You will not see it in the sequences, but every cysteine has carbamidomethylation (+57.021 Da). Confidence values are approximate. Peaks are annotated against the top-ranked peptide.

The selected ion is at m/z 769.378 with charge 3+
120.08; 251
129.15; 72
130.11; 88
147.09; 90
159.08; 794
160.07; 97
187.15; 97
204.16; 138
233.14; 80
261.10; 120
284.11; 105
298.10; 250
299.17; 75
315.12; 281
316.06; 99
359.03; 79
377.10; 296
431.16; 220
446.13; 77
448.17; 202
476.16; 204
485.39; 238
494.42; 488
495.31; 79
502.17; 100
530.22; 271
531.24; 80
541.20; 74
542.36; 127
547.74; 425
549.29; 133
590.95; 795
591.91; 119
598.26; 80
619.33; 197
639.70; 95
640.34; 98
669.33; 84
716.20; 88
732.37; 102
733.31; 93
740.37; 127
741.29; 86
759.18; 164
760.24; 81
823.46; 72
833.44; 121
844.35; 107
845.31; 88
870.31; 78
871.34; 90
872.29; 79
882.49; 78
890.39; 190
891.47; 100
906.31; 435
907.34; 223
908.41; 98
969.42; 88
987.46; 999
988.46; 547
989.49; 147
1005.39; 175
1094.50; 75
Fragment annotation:
* 147.09 = y(1) +K
* 619.33 = y(6)
* 732.37 = y(7) +L
* 833.44 = y(8) +T
* 890.39 = y(9) +G
* 987.46 = y(10) +P
* 494.42 = y(10) 2+
* 377.10 = b(3) +CTD
* 476.16 = b(4) +V
* 759.18 = b(7) +PGE
* 906.31 = b(8) +F
* 1005.39 = b(9) +V
* 844.35 = b(15) 2+
* 129.15 = y(1)-H2O
* 485.39 = y(10)-H2O 2+
* 549.29 = y(11)-H2O 2+
* 359.03 = b(3)-H2O
* 448.17 = a(4)
* 120.08 = imm. F
* 159.08 = imm. W
* 760.24 = b(7) isotope
* 891.47 = y(9) isotope
* 907.34 = b(8) isotope
* 988.46 = y(10) isotope
Candidate: CTDVPGEFVWQPGTLTQAATK, 0.99
Elemental formula: C102H156N26O33S
Share of listed intensity explained: 54%
Bonds covered: 11 of 20
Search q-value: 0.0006

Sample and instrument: Sample organism: Mus musculus. Experimental condition: material: foetal testis; time: embryonic day 16.5; genotype: Spocd1 HA-tagged (Spocd1HA/+); treatment: benzonase; extract: anti-HA immunoprecipitation. Cleaved with trypsin. Tandem mass spectra were obtained on Orbitrap Fusion Lumos by means of HCD fragmentation. The fragment scans are low resolution (about ±0.5 m/z).